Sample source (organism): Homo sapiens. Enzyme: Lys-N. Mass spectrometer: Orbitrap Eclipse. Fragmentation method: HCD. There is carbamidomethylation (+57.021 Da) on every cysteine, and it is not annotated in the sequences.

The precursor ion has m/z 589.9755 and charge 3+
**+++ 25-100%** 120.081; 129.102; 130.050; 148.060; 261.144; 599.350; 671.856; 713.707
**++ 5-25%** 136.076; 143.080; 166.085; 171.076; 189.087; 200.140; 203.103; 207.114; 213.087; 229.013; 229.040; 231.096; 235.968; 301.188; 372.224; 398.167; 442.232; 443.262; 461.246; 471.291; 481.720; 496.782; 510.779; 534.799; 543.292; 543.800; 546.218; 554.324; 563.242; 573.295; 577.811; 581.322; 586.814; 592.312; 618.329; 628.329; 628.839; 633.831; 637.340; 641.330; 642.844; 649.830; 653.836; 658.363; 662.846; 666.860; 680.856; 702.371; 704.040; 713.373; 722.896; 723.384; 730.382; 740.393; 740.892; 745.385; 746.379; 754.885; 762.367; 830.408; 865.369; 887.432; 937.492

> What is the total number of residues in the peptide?
The peptide has 17 residues.

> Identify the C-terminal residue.
Glutamate (E)

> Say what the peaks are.
148.060 → y1+ +E
261.144 → y2+ +L
200.140 → b2+ +KA
301.188 → b3+ +T
372.224 → b4+ +A
443.262 → b5+ +A
599.350 → b7+ +GV
586.814 → b12++
637.340 → b13++ +T
680.856 → b14++ +S
130.050 → y1-H2O+
577.811 → b12-H2O++
628.329 → b13-H2O++
671.856 → b14-H2O++
745.385 → b15-H2O++
143.080 → internal AA
171.076 → internal ST-H2O
189.087 → internal ST
203.103 → internal TE-CO
213.087 → internal TE-H2O
231.096 → internal TE
120.081 → imm. F

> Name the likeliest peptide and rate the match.
  KATAAGVKQTESTSFLE (99%)

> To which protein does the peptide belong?
Proteasome subunit alpha type-6 (PSMA6, P60900), residues 164 to 180.